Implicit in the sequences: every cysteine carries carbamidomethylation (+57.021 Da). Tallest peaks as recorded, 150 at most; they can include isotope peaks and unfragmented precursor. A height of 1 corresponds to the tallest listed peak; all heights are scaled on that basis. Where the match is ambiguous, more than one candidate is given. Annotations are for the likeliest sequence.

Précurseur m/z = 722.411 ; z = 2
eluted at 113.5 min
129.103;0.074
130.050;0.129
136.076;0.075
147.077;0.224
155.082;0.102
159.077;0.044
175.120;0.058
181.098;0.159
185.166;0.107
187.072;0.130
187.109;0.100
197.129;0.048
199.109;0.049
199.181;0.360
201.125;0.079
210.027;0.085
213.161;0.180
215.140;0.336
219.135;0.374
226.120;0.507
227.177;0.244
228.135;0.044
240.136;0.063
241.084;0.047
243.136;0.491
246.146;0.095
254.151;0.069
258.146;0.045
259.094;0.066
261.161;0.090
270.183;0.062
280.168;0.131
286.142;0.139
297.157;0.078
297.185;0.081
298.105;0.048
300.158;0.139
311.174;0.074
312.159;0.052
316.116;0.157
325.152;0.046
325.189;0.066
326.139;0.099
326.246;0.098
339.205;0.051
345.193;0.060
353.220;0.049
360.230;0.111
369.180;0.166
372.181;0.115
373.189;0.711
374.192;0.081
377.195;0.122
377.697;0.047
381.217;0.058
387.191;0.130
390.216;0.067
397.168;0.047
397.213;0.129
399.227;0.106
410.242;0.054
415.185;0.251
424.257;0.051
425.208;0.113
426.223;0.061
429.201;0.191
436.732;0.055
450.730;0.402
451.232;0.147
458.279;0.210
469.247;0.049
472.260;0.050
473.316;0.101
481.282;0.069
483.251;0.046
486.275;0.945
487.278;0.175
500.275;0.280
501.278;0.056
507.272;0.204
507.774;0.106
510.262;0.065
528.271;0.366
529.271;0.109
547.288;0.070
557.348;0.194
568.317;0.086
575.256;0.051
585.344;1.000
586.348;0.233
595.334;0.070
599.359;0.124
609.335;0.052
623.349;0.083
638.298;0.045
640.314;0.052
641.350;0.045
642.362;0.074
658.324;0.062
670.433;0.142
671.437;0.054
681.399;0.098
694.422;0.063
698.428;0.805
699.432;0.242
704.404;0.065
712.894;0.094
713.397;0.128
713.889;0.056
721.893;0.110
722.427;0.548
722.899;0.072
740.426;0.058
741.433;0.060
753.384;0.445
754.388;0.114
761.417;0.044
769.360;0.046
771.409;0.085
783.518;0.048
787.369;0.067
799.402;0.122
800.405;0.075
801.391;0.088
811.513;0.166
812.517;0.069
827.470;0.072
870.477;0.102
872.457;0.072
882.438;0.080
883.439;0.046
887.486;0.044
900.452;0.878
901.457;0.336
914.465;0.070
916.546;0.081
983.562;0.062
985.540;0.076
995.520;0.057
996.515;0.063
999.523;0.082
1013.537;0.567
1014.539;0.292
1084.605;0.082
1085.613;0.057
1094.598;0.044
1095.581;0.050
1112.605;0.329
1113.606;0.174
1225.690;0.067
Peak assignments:
| m/z | ion |
|---|---|
| 219.135 | y_2 |
| 243.136 | b_2 |
| 372.181 | b_3 |
| 429.201 | b_4 |
| 528.271 | b_5 |
| 753.384 | b_7 |
| 900.452 | b_8 |
| 1013.537 | b_9 |
| 1112.605 | b_10 |
| 1225.690 | b_11 |
| 201.125 | y_2-H2O |
| 510.262 | b_5-H2O |
| 882.438 | b_8-H2O |
| 995.520 | b_9-H2O |
| 996.515 | b_9-NH3 |
| 1094.598 | b_10-H2O |
| 1095.581 | b_10-NH3 |
| 215.140 | a_2 |
| 500.275 | a_5 |
| 872.457 | a_8 |
| 985.540 | a_9 |
| 1084.605 | a_10 |
| 254.151 | internal GVP |
| 286.142 | internal EGV |
| 298.105 | internal EEG-H2O |
| 316.116 | internal EEG |
| 325.189 | internal VPQ |
| 326.246 | internal LVL |
| 360.230 | internal FLV |
| 373.189 | internal PQF |
| 415.185 | internal EEGV |
| 472.260 | internal VPQF |
| 473.316 | internal FLVL |
| 486.275 | internal PQFL |
| 585.344 | internal PQFLV |
| 698.428 | internal PQFLVL |
| 374.192 | internal PQF isotope |
| 487.278 | internal PQFL isotope |
| 501.278 | a_5 isotope |
| 529.271 | b_5 isotope |
| 586.348 | internal PQFLV isotope |
| 699.432 | internal PQFLVL isotope |
| 754.388 | b_7 isotope |
| 883.439 | b_8-H2O isotope |
| 901.457 | b_8 isotope |
| 1014.539 | b_9 isotope |
| 1085.613 | a_10 isotope |
| 1113.606 | b_10 isotope |
Hits:
1. IEEGVPQFLVLIS [99%]
Modifications: none
Elemental formula: C68H110N14O20
Monoisotopic mass: 1442.8021 Da
Share of listed intensity explained: 53%
Backbone bonds with an ion: 9 of 12
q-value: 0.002
From protein: Collagen alpha-3(VI) chain (COL6A3, P12111)
Protein positions: 1332-1344
Observed mass: 1442.807 Da
Specificity: one end was not made by the enzyme

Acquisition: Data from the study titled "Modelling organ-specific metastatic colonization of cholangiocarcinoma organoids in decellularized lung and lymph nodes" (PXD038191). Origin (species): Homo sapiens. Sample details: material: decellularized lung tissue. Cleavage enzyme: trypsin. The fragmentation method was HCD, and the measurements were made on Orbitrap Fusion Lumos.